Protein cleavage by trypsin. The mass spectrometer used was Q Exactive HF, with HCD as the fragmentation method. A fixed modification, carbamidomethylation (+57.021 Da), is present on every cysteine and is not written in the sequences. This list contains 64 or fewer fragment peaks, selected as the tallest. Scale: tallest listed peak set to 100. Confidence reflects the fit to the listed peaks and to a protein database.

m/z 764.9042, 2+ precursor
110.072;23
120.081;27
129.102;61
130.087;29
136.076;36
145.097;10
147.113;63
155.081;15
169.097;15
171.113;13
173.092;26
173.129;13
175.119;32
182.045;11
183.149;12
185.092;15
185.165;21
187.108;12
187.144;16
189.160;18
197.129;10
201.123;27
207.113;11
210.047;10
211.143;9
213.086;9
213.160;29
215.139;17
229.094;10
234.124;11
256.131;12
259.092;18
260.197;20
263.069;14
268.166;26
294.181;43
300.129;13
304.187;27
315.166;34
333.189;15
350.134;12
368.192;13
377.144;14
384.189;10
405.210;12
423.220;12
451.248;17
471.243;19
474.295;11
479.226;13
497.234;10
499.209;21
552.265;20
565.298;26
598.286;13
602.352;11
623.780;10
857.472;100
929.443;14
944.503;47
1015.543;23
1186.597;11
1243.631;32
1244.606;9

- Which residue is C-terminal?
  K, lysine.

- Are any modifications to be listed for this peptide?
  No, none.

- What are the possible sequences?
  ATLGGNASPSAQDVLK, 0.99

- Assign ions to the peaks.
  m/z 147.11: y1
m/z 260.20: y2
m/z 474.30: y4
m/z 602.35: y5
m/z 857.47: y8
m/z 944.50: y9
m/z 1015.54: y10
m/z 565.30: y11 2+
m/z 1186.60: y12
m/z 1243.63: y13
m/z 173.09: b2
m/z 129.10: y1-H2O
m/z 130.09: y1-NH3
m/z 155.08: b2-H2O
m/z 268.17: b3-H2O
m/z 497.23: b6-NH3
m/z 145.10: a2
m/z 229.09: internal-GGN
m/z 256.13: internal-ASP
m/z 300.13: internal-GGNA
m/z 384.19: internal-PSAQ
m/z 598.29: internal-PSAQDV

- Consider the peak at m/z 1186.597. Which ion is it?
  m/z: 1186.597 | Ion: y12 | Description: the last 12 residues (GNASPSAQDVLK), charge 1+